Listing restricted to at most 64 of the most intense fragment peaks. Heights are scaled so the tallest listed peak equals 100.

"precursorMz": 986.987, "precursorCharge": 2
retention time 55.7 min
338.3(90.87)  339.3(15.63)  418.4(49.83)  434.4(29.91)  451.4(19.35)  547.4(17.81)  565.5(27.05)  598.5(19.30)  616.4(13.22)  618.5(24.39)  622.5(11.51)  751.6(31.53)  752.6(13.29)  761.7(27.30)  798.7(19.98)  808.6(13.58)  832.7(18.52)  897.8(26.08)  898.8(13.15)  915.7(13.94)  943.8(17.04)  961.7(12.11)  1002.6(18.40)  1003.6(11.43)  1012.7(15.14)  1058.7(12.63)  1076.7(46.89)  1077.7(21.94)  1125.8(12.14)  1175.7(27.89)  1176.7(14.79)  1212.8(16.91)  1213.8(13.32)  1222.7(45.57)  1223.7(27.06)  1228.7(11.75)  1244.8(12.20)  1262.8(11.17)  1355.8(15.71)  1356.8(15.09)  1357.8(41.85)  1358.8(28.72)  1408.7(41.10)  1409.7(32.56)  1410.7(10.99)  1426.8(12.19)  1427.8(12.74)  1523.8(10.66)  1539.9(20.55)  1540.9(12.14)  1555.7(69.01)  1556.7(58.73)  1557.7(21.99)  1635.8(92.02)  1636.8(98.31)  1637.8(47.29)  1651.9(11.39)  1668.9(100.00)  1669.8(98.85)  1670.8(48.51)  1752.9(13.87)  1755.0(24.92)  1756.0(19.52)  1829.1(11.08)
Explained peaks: y2 338.3, y4 616.4, y8 1002.6, y10 1222.7, y12 1408.7, y13 1555.7, b1 418.4, b2 565.5, b3 622.5, b4 751.6, b5 808.6, b7 1058.7, b9 1228.7, b10 1357.8, b12 1635.8, b2-H2O 547.4, b4 isotope 752.6, y8 isotope 1003.6, y10 isotope 1223.7, b10 isotope 1358.8, y12 isotope 1409.7, y13 isotope 1556.7, b12 isotope 1636.8
Proposed sequence: [iTRAQ8plex]-LFGEGYSGLEYDYR
Reliability: fairly high
Modified residues: an iTRAQ 8-plex tag on the N-terminus; Share of listed intensity explained: 47%; Neutral mass: 1971.959 Da

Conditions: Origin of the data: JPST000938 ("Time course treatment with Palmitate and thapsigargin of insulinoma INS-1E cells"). Species: Rattus rattus. The sample: material: INS-1E insulinoma cells; strain: INS-1E. Enzymatic digestion was performed using trypsin. MS/MS on LTQ Orbitrap Velos, fragmentation by CID. Fragment tolerance: 0.5 m/z.